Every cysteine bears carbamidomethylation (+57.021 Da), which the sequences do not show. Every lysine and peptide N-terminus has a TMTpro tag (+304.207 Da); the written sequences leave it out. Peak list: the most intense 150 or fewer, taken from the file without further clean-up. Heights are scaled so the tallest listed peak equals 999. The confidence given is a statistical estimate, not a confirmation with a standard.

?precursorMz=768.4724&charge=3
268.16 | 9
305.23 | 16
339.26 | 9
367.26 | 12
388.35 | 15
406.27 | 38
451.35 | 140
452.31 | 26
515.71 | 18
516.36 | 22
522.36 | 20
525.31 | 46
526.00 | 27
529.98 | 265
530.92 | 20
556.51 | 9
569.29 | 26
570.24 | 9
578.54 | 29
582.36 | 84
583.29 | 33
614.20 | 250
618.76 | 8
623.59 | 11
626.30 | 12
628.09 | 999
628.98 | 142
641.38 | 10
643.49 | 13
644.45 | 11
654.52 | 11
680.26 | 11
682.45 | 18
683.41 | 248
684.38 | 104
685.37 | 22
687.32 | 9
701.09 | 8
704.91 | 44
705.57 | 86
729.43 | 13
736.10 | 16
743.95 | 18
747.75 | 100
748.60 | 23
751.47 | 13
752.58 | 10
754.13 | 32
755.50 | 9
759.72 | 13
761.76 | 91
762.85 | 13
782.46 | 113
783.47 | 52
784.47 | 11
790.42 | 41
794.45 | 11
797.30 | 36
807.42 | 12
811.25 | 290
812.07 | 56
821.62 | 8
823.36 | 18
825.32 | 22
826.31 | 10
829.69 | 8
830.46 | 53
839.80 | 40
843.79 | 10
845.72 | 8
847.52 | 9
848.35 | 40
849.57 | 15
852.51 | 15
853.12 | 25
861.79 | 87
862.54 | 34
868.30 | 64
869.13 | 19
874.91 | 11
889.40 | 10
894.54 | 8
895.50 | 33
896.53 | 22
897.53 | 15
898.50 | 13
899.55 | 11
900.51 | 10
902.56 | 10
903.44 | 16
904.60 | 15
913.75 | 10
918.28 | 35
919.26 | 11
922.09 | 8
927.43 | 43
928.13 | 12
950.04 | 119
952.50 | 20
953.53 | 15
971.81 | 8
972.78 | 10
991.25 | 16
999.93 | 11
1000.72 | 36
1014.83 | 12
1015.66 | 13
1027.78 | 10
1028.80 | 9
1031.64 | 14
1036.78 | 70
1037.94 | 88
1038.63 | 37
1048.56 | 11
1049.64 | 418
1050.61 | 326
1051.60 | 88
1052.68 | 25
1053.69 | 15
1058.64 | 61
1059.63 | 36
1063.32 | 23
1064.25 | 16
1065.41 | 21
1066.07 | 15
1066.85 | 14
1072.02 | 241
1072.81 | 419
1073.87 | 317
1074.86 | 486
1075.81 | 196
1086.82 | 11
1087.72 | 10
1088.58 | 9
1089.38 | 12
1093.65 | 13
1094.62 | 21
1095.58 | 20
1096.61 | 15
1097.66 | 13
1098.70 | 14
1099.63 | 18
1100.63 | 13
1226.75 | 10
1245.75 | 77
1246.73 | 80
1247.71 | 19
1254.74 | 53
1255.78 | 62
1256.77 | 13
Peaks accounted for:
451.35 → y1 +K
582.36 → y2 +M
683.41 → y3 +T
782.46 → y4 +V
895.50 → y5 +L
1049.64 → y7 +PG
525.31 → y7(2+)
1245.75 → y9 +PV
950.04 → y12(2+) +YGK
406.27 → b1 +T
569.29 → b2 +Y
1058.64 → b4 +GK
529.98 → b4(2+)
1254.74 → b6 +PV
628.09 → b6(2+)
704.91 → b8(2+) +PG
761.76 → b9(2+) +L
811.25 → b10(2+) +V
861.79 → b11(2+) +T
516.36 → y7-H2O(2+)
452.31 → y1 13C
570.24 → b2 13C
583.29 → y2 13C
684.38 → y3 13C
783.47 → y4 13C
896.53 → y5 13C
1050.61 → y7 13C
1059.63 → b4 13C
Match: TYGKPVPGLVTMK [0.99]
Mods: only the fixed ones
Calculated monoisotopic mass: 2302.3904 Da
Matched intensity: 46%
Bond coverage: 9 of 12
Peptide ends: one end was not made by the enzyme
Residues whose order the peaks leave open: G3-K4, P5-V6, P7-G8

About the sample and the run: Origin (species): Rattus norvegicus. Proteome and phosphoproteome of rat supraoptic nucleus (neuronal cell bodies) and neurointermediate lobe (axonal terminals) were compared between control rats and rats water-deprived for 48 hours. Samples were TMTpro 16-plex labelled, pooled and fractionated by high pH reversed-phase chromatography before LC-MS/MS. The sample: strain: Sprague Dawley; material: supraoptic nucleus (neuronal cell bodies); group: treatments mixed within TMT plex: control and 48 h water deprivation; fraction: 13. The proteins underwent trypsin digestion. Acquired on Orbitrap Fusion Lumos with CID. The fragment scans are low resolution (about ±0.5 m/z).